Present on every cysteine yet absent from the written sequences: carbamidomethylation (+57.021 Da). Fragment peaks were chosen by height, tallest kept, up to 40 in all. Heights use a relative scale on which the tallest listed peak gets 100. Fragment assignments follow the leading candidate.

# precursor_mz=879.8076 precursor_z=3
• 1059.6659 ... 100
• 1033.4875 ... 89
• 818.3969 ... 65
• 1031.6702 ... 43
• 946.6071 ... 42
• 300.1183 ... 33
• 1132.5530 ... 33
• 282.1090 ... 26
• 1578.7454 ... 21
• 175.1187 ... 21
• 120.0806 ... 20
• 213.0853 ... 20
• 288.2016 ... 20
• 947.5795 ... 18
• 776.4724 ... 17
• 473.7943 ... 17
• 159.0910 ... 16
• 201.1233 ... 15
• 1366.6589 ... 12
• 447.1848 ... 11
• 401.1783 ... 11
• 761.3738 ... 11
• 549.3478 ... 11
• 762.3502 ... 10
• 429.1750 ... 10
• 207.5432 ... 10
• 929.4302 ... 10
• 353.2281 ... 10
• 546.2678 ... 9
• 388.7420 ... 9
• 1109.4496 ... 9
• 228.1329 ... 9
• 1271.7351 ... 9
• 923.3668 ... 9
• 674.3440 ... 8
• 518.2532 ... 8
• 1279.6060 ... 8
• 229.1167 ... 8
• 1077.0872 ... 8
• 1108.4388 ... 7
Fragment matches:
ion	m/z
imm. F	120.0806
y1	175.1187
int PD	213.0853
int LN	228.1329
int PDS-H2O	282.1090
y2	288.2016
int PDS	300.1183
b3	353.2281
b7 2+	388.7420
int QGSQ	401.1783
int PDSF	447.1848
b9 2+	473.7943
b5	549.3478
y5	674.3440
y6	761.3738
b7	776.4724
y7	818.3969
y8-NH3	929.4302
a10	1031.6702
y9	1033.4875
b10	1059.6659
y10	1132.5530
b12	1271.7351
y11	1279.6060
y12	1366.6589
y14	1578.7454
Likeliest peptide: RPVPVLNLGLPDSFVSQGSQEELR (prob. 0.99)
Mods: none | Formula: C116H189N33O37 | Mass error: +3.3 ppm | Cleavages seen: 14 of 23 | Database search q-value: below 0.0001 | Measured neutral mass: 2636.401 Da

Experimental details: Protein digestion was performed with trypsin. The measurements used Q Exactive as the mass spectrometer and HCD for fragmentation.